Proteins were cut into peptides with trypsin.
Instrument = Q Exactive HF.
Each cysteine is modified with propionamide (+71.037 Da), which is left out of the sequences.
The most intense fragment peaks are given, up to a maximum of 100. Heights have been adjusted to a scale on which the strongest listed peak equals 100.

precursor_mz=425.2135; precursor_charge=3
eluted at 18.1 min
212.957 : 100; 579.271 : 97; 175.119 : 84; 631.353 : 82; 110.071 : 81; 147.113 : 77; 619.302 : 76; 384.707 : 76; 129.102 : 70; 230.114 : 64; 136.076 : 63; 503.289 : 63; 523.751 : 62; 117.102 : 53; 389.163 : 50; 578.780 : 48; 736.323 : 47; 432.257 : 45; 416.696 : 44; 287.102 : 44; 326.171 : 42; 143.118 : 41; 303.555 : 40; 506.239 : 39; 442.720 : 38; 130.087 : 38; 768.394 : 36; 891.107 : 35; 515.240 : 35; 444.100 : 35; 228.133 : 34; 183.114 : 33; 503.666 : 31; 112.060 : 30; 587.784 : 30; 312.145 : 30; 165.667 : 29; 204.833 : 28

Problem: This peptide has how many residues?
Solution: The peptide is 11 residues long.

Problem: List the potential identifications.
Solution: VQYDHQATVGR
Probability correct: 99%

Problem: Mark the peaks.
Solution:
imm H: 110.07
imm Y: 136.08
y1: 175.12
b2: 228.13
y7^2: 384.71
y4: 432.26
y5: 503.29
y9-NH3^2: 515.24
y9^2: 523.75
y10-H2O^2: 578.78
y10-NH3^2: 579.27
y10^2: 587.78
y6: 631.35

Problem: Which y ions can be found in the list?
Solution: y1, y4, y5, y6, y7, y9 and y10.

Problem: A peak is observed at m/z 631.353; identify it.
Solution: m/z 631.353 is due to y6, that is, the last 6 residues (QATVGR), charge 1+.

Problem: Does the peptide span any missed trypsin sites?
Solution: Missed sites: 0.

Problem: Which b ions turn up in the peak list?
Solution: b2.